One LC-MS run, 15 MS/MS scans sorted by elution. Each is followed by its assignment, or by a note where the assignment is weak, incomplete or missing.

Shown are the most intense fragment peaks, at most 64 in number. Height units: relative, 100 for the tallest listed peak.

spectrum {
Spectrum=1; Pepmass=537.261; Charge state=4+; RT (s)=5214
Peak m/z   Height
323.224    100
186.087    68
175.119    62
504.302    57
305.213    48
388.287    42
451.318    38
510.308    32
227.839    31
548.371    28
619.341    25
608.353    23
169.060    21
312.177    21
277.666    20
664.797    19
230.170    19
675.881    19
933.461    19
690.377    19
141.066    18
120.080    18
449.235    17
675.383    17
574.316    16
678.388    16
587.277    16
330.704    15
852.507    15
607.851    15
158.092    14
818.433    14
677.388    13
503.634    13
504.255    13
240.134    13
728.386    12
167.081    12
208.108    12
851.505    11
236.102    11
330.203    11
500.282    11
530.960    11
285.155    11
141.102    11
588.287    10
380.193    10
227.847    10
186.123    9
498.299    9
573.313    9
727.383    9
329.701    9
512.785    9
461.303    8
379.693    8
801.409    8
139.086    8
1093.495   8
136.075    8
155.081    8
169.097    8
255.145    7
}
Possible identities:
  [TMTpro]-ANVLSS[Phospho]PC[Carbamidomethyl]DQAGLHHR: 75%
  [TMTpro]-ANVLS[Phospho]SPC[Carbamidomethyl]DQAGLHHR: 25%
Same sequence; the site is what is uncertain.
Observed mass: 2145.015 Da
Explained peaks, assuming the first:
175.12  y1
312.18  y2
449.24  y3
619.34  y5
690.38  y6
818.43  y7
933.46  y8
1093.50  y9
158.09  y1-NH3
801.41  y7-NH3
305.21  whole tag

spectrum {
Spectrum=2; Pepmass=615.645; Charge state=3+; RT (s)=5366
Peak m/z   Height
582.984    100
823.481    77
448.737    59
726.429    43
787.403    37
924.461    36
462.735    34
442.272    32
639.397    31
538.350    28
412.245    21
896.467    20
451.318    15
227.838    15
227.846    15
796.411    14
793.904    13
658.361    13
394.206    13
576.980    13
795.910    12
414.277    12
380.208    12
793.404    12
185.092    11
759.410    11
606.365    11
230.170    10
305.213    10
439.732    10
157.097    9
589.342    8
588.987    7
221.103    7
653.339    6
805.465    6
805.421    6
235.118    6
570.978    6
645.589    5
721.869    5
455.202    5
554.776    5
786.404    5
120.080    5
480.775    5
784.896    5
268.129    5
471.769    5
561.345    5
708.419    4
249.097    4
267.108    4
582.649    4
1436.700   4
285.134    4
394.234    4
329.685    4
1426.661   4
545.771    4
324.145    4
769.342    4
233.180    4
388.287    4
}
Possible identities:
  [TMTpro]-HFS[Phospho]EHPSTSK[TMTpro]: 99%
Formula: C66[13C]14H124N17[15N]4O26P | Calculated mass: 1843.9115 Da | Observed mass: 1843.913 Da
Explained peaks:
451.32  y1
538.35  y2
639.40  y3
726.43  y4
823.48  y5
412.25  y5²⁺
480.78  y6²⁺
442.27  b1
589.34  b2
708.42  y4-H2O
805.47  y5-H2O
471.77  y6-H2O²⁺
653.34  y9-H3PO4²⁺
658.36  b3-H3PO4
329.69  b3-H3PO4²⁺
787.40  b4-H3PO4
394.21  b4-H3PO4²⁺
924.46  b5-H3PO4
462.74  b5-H3PO4²⁺
554.78  b7-H3PO4²⁺
414.28  a1
561.35  a2
582.98  precursor-H3PO4³⁺
157.10  internal-PS-CO
185.09  internal-PS
235.12  internal-HP
249.10  internal-EH-H2O
267.11  internal-EH
120.08  immonium F
305.21  whole tag

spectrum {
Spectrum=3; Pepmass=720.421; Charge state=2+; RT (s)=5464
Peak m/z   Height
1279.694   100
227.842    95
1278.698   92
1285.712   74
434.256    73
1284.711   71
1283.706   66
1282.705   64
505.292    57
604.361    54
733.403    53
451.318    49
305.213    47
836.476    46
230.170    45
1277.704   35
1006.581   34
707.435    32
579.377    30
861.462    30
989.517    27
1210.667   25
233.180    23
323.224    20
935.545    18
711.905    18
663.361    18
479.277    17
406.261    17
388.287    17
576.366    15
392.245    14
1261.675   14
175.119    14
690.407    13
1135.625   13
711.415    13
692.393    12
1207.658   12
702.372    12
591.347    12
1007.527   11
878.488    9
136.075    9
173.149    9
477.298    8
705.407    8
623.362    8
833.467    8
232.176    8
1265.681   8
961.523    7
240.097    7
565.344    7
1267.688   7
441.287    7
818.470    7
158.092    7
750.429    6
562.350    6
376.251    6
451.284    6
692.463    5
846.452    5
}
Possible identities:
  [TMTpro]-EAVEQQK[TMTpro]: 99%
Formula: C50[13C]14H108N12[15N]4O20 | Calculated mass: 1438.8277 Da | Observed mass: 1438.827 Da
Explained peaks:
451.32  y1
579.38  y2
707.44  y3
836.48  y4
935.55  y5
1006.58  y6
434.26  b1
505.29  b2
604.36  b3
733.40  b4
861.46  b5
989.52  b6
562.35  y2-NH3
690.41  y3-NH3
818.47  y4-H2O
406.26  a1
477.30  a2
576.37  a3
705.41  a4
833.47  a5
961.52  a6
711.42  precursor-H2O²⁺
711.91  precursor-NH3²⁺
305.21  whole tag

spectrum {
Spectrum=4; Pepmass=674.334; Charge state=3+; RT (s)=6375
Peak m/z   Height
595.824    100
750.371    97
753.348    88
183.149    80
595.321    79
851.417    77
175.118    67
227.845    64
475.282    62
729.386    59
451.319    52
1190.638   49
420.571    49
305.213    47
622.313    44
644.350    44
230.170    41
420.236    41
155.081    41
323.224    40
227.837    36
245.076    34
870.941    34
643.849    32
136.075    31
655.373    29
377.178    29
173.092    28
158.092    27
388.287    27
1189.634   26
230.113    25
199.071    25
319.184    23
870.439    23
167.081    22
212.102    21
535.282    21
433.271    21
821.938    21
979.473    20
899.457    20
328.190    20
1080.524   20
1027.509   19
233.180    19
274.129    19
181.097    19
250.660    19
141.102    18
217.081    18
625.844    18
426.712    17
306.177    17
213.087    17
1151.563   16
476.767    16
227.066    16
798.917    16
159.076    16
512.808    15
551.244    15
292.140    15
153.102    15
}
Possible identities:
  [TMTpro]-TS[Phospho]PTVATQTGASATSTR: 85%
  [TMTpro]-T[Phospho]SPTVATQTGASATSTR: 10%
Same sequence; the site is what is uncertain.
Formula: C73[13C]7H139N22[15N]2O34P | Calculated mass: 2019.9799 Da | Observed mass: 2019.980 Da
Explained peaks, assuming the first:
175.12  y1
535.28  y5
622.31  y6
750.37  y8
851.42  y9
979.47  y10
1080.52  y11
1151.56  y12
158.09  y1-NH3
475.28  b2-H3PO4
753.35  b4-H2O
212.10  internal-TGA-H2O
230.11  internal-TGA
305.21  whole tag

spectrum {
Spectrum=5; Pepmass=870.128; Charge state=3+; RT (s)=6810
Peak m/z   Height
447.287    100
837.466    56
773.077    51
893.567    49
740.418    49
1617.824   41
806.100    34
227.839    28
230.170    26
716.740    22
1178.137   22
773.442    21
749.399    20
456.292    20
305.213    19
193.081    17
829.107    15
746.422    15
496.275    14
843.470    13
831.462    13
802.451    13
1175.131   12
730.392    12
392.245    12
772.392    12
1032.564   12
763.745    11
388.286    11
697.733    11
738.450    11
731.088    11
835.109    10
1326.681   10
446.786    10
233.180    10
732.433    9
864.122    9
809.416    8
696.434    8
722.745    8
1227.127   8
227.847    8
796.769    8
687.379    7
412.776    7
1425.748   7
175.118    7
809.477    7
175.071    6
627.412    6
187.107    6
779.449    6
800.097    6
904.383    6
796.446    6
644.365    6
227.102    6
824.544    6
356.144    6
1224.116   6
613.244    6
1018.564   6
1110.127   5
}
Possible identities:
  [TMTpro]-SK[TMTpro]S[Phospho]PPK[TMTpro]SPEEEGAVSS: 90%
Formula: C91[13C]21H186N21[15N]6O40P | Calculated mass: 2607.3615 Da | Observed mass: 2607.362 Da
Explained peaks:
193.08  y2
904.38  y9
1617.82  y13
809.42  y13²⁺
392.25  b1
824.54  b2
412.78  b2²⁺
496.28  b3²⁺
809.48  b6²⁺
175.07  y2-H2O
893.57  b3-H3PO4
447.29  b3-H3PO4²⁺
1110.13  b13-H3PO4²⁺
837.47  precursor-H3PO4³⁺
864.12  precursor-H2O³⁺
356.14  internal-PEE
613.24  internal-PEEEGA
627.41  internal-PPK[TMTpro]
305.21  whole tag

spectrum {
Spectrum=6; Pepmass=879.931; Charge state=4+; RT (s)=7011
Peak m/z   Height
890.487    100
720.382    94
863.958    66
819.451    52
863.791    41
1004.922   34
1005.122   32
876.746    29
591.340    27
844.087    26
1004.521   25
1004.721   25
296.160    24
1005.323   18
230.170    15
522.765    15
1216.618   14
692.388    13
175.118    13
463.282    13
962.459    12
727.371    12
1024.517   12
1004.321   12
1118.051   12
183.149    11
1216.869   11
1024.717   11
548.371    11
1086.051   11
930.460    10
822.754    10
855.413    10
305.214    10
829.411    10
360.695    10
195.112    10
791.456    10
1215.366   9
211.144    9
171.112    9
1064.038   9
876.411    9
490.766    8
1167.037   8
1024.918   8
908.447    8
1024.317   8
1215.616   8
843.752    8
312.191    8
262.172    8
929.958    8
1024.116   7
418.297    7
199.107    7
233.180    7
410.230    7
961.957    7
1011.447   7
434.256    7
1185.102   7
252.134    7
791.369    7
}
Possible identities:
  [TMTpro]-GTQEVAPPTPLTPTSHTANTS[Phospho]PRPVSGM[Oxidation]ER: 45%
  [TMTpro]-GTQEVAPPTPLTPTS[Phospho]HTANTSPRPVSGM[Oxidation]ER: 15%
  [TMTpro]-GTQEVAPPT[Phospho]PLTPTSHTANTSPRPVSGM[Oxidation]ER: 10%
  [TMTpro]-GTQEVAPPTPLTPT[Phospho]SHTANTSPRPVSGM[Oxidation]ER: 5%
  something else: 25%
Same sequence; the site is what is uncertain.
Observed mass: 3515.695 Da
Explained peaks, assuming the first:
175.12  y1
791.37  y7
522.77  y9²⁺
876.41  y24³⁺
463.28  b2
591.34  b3
720.38  b4
819.45  b5
890.49  b6
727.37  y7-CH4SO
490.77  y9-CH4SO²⁺
961.96  y18-H3PO4²⁺
692.39  a4
791.46  a5
296.16  internal-PPT
312.19  internal-TPL
305.21  whole tag
962.46  y18-H3PO4²⁺ 13C

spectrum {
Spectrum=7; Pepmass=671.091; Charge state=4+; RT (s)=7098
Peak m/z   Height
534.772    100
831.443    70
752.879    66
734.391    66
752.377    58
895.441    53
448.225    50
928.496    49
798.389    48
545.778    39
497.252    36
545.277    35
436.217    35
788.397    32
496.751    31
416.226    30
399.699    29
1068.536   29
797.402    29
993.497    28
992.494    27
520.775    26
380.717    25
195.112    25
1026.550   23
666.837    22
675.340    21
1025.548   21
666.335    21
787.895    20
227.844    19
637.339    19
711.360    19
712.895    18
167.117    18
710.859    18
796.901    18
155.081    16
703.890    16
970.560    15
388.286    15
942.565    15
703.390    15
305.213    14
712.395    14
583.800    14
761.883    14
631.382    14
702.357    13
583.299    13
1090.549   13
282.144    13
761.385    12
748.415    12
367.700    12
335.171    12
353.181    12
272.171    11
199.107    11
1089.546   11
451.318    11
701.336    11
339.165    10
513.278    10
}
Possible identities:
  [TMTpro]-TRS[Phospho]EPLPPSATAPPPPGPM[Oxidation]QPR: 60%
  [TMTpro]-T[Phospho]RSEPLPPSATAPPPPGPM[Oxidation]QPR: 35%
Same sequence; the site is what is uncertain.
Observed mass: 2680.335 Da
Explained peaks, assuming the first:
272.17  y2
701.34  y6
798.39  y7
399.70  y7²⁺
895.44  y8
448.23  y8²⁺
992.49  y9
496.75  y9²⁺
1089.55  y10
545.28  y10²⁺
666.84  y13²⁺
1068.54  b6
534.77  b6²⁺
583.30  b7²⁺
675.34  b9²⁺
710.86  b10²⁺
761.39  b11²⁺
796.90  b12²⁺
637.34  y6-CH4SO
734.39  y7-CH4SO
367.70  y7-CH4SO²⁺
831.44  y8-CH4SO
416.23  y8-CH4SO²⁺
928.50  y9-CH4SO
1025.55  y10-CH4SO
513.28  y10-CH4SO²⁺
631.38  b3-H3PO4
380.72  b4-H3PO4²⁺
970.56  b6-H3PO4
666.34  b9-H2O²⁺
712.40  b11-H3PO4²⁺
752.38  b11-H2O²⁺
787.90  b12-H2O²⁺
155.08  internal-PG
167.12  internal-PP-CO
195.11  internal-PP
282.14  internal-PPS
353.18  internal-PPSA
305.21  whole tag
497.25  y9²⁺ 13C
545.78  y10²⁺ 13C
583.80  b7²⁺ 13C
711.36  b10²⁺ 13C
712.90  b11-H3PO4²⁺ 13C
752.88  b11-H2O²⁺ 13C
761.88  b11²⁺ 13C
788.40  b12-H2O²⁺ 13C
797.40  b12²⁺ 13C
993.50  y9 13C
1026.55  y10-CH4SO 13C
1090.55  y10 13C

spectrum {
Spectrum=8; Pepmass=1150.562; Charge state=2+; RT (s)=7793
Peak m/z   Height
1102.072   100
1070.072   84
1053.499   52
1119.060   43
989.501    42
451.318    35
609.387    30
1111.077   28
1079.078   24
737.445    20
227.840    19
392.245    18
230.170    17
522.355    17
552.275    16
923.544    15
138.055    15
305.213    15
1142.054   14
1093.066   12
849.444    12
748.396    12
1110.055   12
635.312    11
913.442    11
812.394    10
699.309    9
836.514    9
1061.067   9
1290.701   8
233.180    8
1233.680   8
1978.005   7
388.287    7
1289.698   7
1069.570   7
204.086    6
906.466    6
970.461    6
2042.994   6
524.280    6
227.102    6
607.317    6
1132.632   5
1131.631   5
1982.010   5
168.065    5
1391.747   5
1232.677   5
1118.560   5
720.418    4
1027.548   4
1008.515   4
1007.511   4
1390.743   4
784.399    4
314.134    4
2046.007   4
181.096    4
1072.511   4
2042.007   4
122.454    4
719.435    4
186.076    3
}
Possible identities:
  [TMTpro]-SC[Carbamidomethyl]M[Oxidation]LTGT[Phospho]PESVQSAK[TMTpro]: 99%
Formula: C80[13C]14H161N20[15N]4O35PS2 | Calculated mass: 2299.1086 Da | Observed mass: 2299.109 Da
Explained peaks:
451.32  y1
522.36  y2
609.39  y3
737.45  y4
836.51  y5
923.54  y6
392.25  b1
552.28  b2
699.31  b3
812.39  b4
913.44  b5
970.46  b6
719.44  y4-H2O
720.42  y4-NH3
1131.63  y8-H2O
1232.68  y9-H3PO4
1289.70  y10-H3PO4
1390.74  y11-H3PO4
635.31  b3-CH4SO
748.40  b4-CH4SO
849.44  b5-CH4SO
906.47  b6-CH4SO
1053.50  b7-H3PO4
524.28  a2
784.40  a4
1118.56  precursor-CH4SO²⁺
1142.05  precursor-NH3²⁺
314.13  internal-PES
305.21  whole tag
1132.63  y8-H2O 13C
1290.70  y10-H3PO4 13C
1391.75  y11-H3PO4 13C

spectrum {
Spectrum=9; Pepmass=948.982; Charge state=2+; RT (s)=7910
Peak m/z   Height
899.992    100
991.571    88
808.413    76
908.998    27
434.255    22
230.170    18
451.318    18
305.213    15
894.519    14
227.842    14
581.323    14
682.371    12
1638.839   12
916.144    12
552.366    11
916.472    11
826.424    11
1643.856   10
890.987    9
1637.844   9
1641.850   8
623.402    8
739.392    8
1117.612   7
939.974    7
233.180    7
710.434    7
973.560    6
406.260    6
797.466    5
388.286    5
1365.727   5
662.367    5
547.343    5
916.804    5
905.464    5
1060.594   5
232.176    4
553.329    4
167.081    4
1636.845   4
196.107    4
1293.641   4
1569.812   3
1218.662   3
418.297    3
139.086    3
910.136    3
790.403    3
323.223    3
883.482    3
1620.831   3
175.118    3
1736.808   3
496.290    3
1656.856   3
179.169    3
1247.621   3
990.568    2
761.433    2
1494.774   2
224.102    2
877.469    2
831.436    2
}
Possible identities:
  [TMTpro]-EFTGS[Phospho]PPSSATK[TMTpro]: 99%
Formula: C68[13C]14H132N15[15N]4O29P | Calculated mass: 1895.9527 Da | Observed mass: 1895.949 Da
Explained peaks:
451.32  y1
552.37  y2
623.40  y3
710.43  y4
797.47  y5
894.52  y6
991.57  y7
496.29  y7²⁺
434.26  b1
581.32  b2
682.37  b3
739.39  b4
973.56  y7-H2O
1060.59  y8-H3PO4
1117.61  y9-H3PO4
1218.66  y10-H3PO4
1365.73  y11-H3PO4
808.41  b5-H3PO4
905.46  b6-H3PO4
1247.62  b10-H3PO4
406.26  a1
553.33  a2
899.99  precursor-H3PO4²⁺
939.97  precursor-H2O²⁺
305.21  whole tag

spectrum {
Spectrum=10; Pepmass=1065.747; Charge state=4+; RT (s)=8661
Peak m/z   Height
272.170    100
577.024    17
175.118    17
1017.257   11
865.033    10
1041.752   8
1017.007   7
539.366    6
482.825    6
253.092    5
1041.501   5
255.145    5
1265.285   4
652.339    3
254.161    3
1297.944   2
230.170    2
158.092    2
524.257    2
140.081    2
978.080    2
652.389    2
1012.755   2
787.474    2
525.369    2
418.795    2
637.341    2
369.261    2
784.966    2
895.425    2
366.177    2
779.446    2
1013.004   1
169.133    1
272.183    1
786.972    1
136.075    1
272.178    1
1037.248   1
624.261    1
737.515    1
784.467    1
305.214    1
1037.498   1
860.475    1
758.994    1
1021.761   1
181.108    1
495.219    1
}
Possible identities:
  [TMTpro]-K[TMTpro]VQIPVSRPDPEPVS[Phospho]DNEEDS[Phospho]YDEEIHDPR: 50%
  [TMTpro]-K[TMTpro]VQIPVSRPDPEPVS[Phospho]DNEEDSY[Phospho]DEEIHDPR: 20%
  [TMTpro]-K[TMTpro]VQIPVSRPDPEPVSDNEEDS[Phospho]Y[Phospho]DEEIHDPR: 15%
Same sequence; the site is what is uncertain.
Observed mass: 4258.959 Da
Explained peaks, assuming the first:
175.12  y1
272.17  y2
524.26  y4
637.34  y5
895.43  y7
737.52  b1
369.26  b1²⁺
418.80  b2²⁺
482.83  b3²⁺
539.37  b4²⁺
758.99  b8²⁺
865.03  b10²⁺
577.02  b10³⁺
978.08  b12²⁺
652.39  b12³⁺
158.09  y1-NH3
254.16  y2-H2O
255.15  y2-NH3
253.09  internal-HD
366.18  internal-IHD
495.22  internal-EIHD
652.34  internal-PVSRPD
136.08  immonium Y
305.21  whole tag

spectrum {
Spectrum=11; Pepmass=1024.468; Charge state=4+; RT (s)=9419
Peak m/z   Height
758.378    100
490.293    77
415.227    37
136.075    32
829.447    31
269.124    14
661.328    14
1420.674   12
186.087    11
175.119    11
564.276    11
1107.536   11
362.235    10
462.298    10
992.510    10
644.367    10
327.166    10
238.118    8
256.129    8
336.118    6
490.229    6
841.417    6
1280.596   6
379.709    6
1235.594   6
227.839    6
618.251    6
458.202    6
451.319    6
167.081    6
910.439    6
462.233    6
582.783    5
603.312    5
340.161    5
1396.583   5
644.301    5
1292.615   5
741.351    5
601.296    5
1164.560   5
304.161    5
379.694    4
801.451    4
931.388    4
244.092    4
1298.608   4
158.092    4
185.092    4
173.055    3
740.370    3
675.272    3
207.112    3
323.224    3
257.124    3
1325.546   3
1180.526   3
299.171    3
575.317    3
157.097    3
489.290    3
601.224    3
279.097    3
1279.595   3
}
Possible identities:
  [TMTpro]-GQPGNAYDGAGQPSAAYLSM[Oxidation]SQGAVANANST[Phospho]PPPYER: 85%
  [TMTpro]-GQPGNAYDGAGQPSAAYLSM[Oxidation]SQGAVANANS[Phospho]TPPPYER: 10%
Same sequence; the site is what is uncertain.
Formula: C165[13C]7H262N47[15N]2O63PS | Calculated mass: 4093.8438 Da | Observed mass: 4093.843 Da
Explained peaks, assuming the first:
175.12  y1
304.16  y2
564.28  y4
661.33  y5
758.38  y6
379.69  y6²⁺
1325.55  y11
1396.58  y12
362.24  b1
490.29  b2
644.37  b4
829.45  b6
992.51  b7
1107.54  b8
1164.56  b9
1235.59  b10
1292.62  b11
1420.67  b12
158.09  y1-NH3
644.30  y5-NH3
740.37  y6-H2O
741.35  y6-NH3
841.42  y7-H3PO4
1298.61  y12-H3PO4
462.30  a2
801.45  a6
157.10  internal-PS-CO
167.08  internal-PS-H2O
173.06  internal-DG
185.09  internal-PS
186.09  internal-NA
238.12  internal-PSA-H2O
244.09  internal-DGA
256.13  internal-PSA
257.12  internal-AGQ
269.12  internal-PGN
279.10  internal-YD
299.17  internal-GAVA
327.17  internal-PSAA
336.12  internal-YDG
340.16  internal-PGNA
490.23  internal-PSAAY
603.31  internal-PSAAYL
618.25  internal-PGNAYD
136.08  immonium Y

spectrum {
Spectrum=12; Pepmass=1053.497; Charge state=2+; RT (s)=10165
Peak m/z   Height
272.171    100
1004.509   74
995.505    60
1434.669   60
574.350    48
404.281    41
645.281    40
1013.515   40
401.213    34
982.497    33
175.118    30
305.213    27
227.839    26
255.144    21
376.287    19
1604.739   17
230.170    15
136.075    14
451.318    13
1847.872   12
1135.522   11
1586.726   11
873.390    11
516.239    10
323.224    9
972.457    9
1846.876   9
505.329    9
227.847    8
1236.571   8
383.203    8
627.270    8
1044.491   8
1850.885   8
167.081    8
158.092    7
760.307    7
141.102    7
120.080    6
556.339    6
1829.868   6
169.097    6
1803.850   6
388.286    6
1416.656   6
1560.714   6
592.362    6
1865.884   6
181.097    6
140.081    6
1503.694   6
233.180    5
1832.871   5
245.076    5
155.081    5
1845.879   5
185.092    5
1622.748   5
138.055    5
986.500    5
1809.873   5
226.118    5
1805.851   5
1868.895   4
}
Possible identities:
  [TMTpro]-VTS[Phospho]PTTYVLDEDEPR: 95%
Formula: C82[13C]7H142N19[15N]2O35P | Calculated mass: 2104.9890 Da | Observed mass: 2104.979 Da
Explained peaks:
175.12  y1
272.17  y2
401.21  y3
516.24  y4
645.28  y5
760.31  y6
873.39  y7
972.46  y8
1135.52  y9
1236.57  y10
1434.67  y12
404.28  b1
505.33  b2
158.09  y1-NH3
255.14  y2-NH3
383.20  y3-H2O
627.27  y5-H2O
1416.66  y12-H2O
1503.69  y13-H3PO4
1604.74  y14-H3PO4
574.35  b3-H3PO4
376.29  a1
1004.51  precursor-H3PO4²⁺
1044.49  precursor-H2O²⁺
245.08  internal-DE
136.08  immonium Y
305.21  whole tag

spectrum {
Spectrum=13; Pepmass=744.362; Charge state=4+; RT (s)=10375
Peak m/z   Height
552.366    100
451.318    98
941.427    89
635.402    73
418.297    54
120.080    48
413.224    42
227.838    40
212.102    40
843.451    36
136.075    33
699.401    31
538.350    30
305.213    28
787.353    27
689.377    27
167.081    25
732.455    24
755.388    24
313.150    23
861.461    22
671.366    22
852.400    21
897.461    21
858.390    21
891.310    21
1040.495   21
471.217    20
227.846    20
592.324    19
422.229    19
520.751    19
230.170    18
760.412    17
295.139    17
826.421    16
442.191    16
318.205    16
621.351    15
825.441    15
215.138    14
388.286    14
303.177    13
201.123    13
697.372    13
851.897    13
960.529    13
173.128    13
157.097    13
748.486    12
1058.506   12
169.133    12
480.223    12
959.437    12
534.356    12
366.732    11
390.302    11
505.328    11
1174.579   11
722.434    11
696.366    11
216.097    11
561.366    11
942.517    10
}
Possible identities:
  [TMTpro]-LSS[Phospho]DATVLTPNTESSC[Carbamidomethyl]DLM[Oxidation]TK[TMTpro]: 95%
Formula: C108[13C]14H207N26[15N]4O48PS2 | Calculated mass: 2973.4209 Da | Observed mass: 2973.419 Da
Explained peaks:
451.32  y1
552.37  y2
699.40  y3
1174.58  y7
851.90  y12²⁺
418.30  b1
505.33  b2
787.35  b4
858.39  b5
959.44  b6
1058.51  b7
534.36  y2-H2O
635.40  y3-CH4SO
748.49  y4-CH4SO
689.38  b4-H3PO4
760.41  b5-H3PO4
861.46  b6-H3PO4
941.43  b6-H2O
960.53  b7-H3PO4
1040.50  b7-H2O
390.30  a1
295.14  internal-TPN-H2O
313.15  internal-TPN
442.19  internal-PNTE
305.21  whole tag
852.40  y12²⁺ 13C

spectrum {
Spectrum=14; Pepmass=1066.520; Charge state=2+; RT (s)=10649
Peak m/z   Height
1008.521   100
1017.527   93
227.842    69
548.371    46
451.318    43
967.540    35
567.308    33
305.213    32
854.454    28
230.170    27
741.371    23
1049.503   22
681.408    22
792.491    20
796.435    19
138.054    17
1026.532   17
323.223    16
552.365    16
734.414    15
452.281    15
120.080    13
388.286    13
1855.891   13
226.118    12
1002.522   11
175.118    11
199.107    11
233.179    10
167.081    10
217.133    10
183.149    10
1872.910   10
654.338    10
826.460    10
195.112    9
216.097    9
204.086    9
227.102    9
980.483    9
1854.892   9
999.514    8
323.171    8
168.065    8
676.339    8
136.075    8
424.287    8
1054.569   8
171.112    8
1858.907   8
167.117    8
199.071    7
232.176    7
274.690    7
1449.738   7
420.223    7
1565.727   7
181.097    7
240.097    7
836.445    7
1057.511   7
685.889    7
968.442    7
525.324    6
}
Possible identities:
  [TMTpro]-FDSSLLSS[Phospho]DDETK[TMTpro]: 95%
Formula: C76[13C]14H145N16[15N]4O36P | Calculated mass: 2131.0219 Da | Observed mass: 2131.025 Da
Explained peaks:
451.32  y1
552.37  y2
681.41  y3
796.44  y4
1565.73  y11
452.28  b1
567.31  b2
654.34  b3
741.37  b4
854.45  b5
967.54  b6
1054.57  b7
980.48  y6-H3PO4
836.45  b5-H2O
424.29  a1
826.46  a5
1017.53  precursor-H3PO4²⁺
1057.51  precursor-H2O²⁺
120.08  immonium F
305.21  whole tag

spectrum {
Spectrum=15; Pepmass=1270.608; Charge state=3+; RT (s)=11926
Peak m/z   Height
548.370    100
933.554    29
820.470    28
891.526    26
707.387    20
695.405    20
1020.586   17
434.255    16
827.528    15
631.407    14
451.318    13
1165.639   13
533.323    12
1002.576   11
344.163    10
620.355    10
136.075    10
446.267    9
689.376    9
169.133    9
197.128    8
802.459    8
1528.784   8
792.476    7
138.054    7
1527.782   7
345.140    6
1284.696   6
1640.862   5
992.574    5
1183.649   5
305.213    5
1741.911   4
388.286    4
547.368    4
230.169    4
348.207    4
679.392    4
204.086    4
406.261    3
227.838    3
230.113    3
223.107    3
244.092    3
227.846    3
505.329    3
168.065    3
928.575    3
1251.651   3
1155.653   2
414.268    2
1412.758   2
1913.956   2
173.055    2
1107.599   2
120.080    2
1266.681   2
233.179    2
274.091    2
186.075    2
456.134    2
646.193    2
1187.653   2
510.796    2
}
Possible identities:
  [TMTpro]-EVSSLLSYTQDLTGDGDGEDGDGSDTPVM[Oxidation]PK[TMTpro]: 99%
Formula: C147[13C]14H255N35[15N]4O64S | Calculated mass: 3808.7970 Da | Observed mass: 3808.802 Da
Explained peaks:
451.32  y1
548.37  y2
695.41  y3
348.21  y3²⁺
891.53  y5
446.27  y5²⁺
992.57  y6
1107.60  y7
1251.65  y9
434.26  b1
533.32  b2
620.36  b3
707.39  b4
820.47  b5
933.55  b6
1020.59  b7
1183.65  b8
1284.70  b9
1412.76  b10
1527.78  b11
1640.86  b12
1741.91  b13
1913.96  b15
631.41  y3-CH4SO
827.53  y5-CH4SO
414.27  y5-CH4SO²⁺
928.58  y6-CH4SO
1187.65  y9-CH4SO
689.38  b4-H2O
802.46  b5-H2O
1002.58  b7-H2O
1165.64  b8-H2O
1266.68  b9-H2O
406.26  a1
505.33  a2
679.39  a4
792.48  a5
1155.65  a8
169.13  internal-PV-CO
173.06  internal-GD
197.13  internal-PV
230.11  internal-TQ
244.09  internal-QD
344.16  internal-PVM[Oxidation]
345.14  internal-TQD
136.08  immonium Y
305.21  whole tag
1528.78  b11 13C

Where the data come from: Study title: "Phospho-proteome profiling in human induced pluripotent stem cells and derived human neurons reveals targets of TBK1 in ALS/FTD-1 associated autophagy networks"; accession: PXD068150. Sample source (organism): Homo sapiens. The study identifies TBK1 phosphorylation targets linked to ALS/FTD by comparing isogenic induced pluripotent stem cell lines with different TBK1 genotypes, both as proliferating stem cells and as induced excitatory neurons. Samples were multiplexed with TMTpro 18-plex labels and analysed by phosphoproteomics normalised to protein abundance. Sample details: method: TMTpro 18-plex, Orbitrap HCD MS2. Proteins were digested with trypsin. Fragmentation method: HCD.